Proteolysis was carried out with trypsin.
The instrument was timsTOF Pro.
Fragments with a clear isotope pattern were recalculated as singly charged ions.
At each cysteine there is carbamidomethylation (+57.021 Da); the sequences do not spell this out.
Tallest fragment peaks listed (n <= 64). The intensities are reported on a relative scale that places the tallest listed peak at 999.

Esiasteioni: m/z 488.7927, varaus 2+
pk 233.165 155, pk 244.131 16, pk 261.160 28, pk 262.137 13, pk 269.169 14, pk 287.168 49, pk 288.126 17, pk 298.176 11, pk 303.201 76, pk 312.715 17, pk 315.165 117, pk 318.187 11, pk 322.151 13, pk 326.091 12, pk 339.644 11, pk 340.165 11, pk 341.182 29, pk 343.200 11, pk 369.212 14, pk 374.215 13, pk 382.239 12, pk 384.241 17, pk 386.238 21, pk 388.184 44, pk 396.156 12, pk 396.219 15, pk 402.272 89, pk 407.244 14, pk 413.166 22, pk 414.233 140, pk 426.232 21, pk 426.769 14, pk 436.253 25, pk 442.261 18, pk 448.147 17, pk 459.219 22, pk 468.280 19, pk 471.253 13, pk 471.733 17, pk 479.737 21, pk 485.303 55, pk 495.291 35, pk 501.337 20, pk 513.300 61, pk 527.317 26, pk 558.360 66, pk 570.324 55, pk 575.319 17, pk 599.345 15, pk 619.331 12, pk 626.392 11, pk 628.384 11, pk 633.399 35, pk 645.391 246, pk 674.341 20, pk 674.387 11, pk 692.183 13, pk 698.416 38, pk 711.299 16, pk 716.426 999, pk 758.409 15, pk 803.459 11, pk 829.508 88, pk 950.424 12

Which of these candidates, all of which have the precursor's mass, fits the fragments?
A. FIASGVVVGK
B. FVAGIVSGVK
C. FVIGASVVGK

A
The number of matched b and y ions is 10 for A, 4 for B and 5 for C.

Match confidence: confident
Assigned peaks: y3 at 303.20, y4 at 402.27, y5 at 501.34, y6 at 558.36, y7 at 645.39, y8 at 716.43, y9 at 829.51, b2 at 261.16, b6 at 575.32, b7 at 674.39, y8-H2O at 698.42, a2 at 233.17, int ASGV at 315.17